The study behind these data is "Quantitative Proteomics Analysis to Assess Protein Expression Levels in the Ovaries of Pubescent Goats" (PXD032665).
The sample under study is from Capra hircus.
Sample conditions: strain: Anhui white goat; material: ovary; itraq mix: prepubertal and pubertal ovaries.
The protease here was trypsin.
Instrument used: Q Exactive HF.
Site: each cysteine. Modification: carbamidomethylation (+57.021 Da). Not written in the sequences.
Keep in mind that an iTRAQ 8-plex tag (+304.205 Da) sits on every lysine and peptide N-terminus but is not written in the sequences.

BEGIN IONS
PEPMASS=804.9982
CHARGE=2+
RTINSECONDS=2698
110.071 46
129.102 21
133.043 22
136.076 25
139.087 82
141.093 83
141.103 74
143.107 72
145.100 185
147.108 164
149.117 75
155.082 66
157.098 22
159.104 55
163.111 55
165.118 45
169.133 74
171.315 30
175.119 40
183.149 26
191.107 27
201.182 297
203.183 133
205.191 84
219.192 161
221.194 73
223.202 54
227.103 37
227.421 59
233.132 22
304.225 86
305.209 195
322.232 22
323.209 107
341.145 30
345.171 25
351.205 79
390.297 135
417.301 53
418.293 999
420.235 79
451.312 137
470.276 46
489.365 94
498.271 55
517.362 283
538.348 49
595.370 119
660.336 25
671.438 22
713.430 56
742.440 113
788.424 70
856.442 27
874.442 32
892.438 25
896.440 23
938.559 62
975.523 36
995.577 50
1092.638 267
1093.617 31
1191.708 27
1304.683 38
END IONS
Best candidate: LVPGPVFGSK
Estimated confidence: 0.99
Close rivals: n/a
Formula: C62[13C]14H125N17[15N]2O18
Theoretical neutral mass: 1607.9860 Da
Bonds covered: 8 of 9
Order not fixed by the main ion series: P5-V6
Peak labels: 451.312 y1, 538.348 y2, 595.370 y3, 742.440 y4, 938.559 y6, 995.577 y7, 1092.638 y8, 1191.708 y9, 418.293 b1, 517.362 b2, 671.438 b4, 390.297 a1, 489.365 a2, 155.082 PG internal, 498.271 PGPVF internal